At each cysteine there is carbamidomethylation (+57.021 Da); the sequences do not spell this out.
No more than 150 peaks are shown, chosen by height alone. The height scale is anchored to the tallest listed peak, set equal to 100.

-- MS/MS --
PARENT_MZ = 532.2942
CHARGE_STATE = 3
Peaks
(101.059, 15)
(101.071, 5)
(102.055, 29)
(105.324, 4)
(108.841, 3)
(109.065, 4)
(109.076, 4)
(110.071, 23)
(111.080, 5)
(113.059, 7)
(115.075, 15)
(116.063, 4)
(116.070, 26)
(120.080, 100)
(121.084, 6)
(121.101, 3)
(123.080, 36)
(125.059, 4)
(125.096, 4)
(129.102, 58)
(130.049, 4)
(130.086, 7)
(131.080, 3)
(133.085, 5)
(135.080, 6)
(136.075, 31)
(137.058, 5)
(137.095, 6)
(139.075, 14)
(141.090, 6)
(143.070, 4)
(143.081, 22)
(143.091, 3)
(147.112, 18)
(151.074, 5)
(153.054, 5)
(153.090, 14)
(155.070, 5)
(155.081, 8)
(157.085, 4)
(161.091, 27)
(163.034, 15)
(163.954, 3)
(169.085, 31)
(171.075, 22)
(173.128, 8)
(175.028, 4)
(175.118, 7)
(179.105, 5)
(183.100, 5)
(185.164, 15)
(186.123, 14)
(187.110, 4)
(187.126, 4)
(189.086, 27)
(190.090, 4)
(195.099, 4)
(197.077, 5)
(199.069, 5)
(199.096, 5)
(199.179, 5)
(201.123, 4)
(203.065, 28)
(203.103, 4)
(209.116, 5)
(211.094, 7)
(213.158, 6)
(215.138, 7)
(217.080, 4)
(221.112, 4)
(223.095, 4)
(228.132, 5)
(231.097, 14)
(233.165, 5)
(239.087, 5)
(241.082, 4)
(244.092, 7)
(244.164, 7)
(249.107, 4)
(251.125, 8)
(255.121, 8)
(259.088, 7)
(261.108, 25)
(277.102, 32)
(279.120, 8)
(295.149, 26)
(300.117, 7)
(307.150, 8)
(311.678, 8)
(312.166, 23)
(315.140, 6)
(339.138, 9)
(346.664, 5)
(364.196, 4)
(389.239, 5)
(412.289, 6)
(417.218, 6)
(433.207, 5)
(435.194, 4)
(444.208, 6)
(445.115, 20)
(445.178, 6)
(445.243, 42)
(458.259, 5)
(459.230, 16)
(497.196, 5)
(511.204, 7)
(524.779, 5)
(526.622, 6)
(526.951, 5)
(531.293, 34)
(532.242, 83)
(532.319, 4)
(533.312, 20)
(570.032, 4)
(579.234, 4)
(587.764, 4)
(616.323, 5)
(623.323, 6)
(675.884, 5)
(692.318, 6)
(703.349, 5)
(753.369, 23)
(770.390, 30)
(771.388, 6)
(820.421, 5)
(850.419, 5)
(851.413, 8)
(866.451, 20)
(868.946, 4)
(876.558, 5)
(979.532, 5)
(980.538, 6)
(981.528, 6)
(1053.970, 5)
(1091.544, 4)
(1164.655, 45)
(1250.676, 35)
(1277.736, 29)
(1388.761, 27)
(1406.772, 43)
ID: STEIGKLLNSYLEK [99%]
Modified residues: none
Precursor error: -0.4 ppm
Bond coverage: 8 of 13
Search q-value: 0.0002
Protein's organism: Mus musculus
Observed mass: 1593.861 Da
Order not fixed by the main ion series: S1-T2, G5-K6, N9-Y11, L12-E13
Fragment ions: 102.055 is imm. E; 129.102 is y1-H2O; 130.086 is y1-NH3; 136.075 is imm. Y; 147.112 is y1; 161.091 is a2; 171.075 is b2-H2O; 189.086 is b2; 190.090 is b2 M+1; 300.117 is b3-H2O; 389.239 is y3; 412.289 is int. IGKL; 526.622 is parent-NH3^3+; 616.323 is b6; 753.369 is y6; 866.451 is y7; 979.532 is y8; 980.538 is y8 M+1; 1164.655 is y10; 1277.736 is y11; 1388.761 is y12-H2O; 1406.772 is y12

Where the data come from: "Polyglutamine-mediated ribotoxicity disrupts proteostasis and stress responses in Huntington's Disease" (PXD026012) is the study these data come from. The study covers Homo sapiens and Mus musculus. The proteins were cleaved with trypsin. The software merged each recognised isotope cluster into one peak at charge 1.